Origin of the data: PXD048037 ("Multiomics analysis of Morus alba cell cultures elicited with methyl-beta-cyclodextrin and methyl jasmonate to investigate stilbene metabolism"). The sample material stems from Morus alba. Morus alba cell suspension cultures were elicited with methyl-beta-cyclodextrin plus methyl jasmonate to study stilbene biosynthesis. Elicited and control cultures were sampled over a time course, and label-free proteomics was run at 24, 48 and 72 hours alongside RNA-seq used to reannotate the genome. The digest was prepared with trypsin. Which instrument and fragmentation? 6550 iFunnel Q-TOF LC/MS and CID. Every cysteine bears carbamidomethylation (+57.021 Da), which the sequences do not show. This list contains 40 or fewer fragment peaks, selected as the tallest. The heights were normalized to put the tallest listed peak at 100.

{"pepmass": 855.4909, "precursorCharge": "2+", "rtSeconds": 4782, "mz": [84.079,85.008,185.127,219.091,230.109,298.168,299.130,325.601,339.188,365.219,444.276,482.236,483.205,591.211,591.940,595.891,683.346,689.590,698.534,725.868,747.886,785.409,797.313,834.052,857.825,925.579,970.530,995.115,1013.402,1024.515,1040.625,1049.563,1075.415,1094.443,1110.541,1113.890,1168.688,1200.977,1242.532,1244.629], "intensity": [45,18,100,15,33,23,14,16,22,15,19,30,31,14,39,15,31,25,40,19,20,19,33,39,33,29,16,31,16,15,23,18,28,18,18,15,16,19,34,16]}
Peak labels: no ion series assigned
Top hit: none found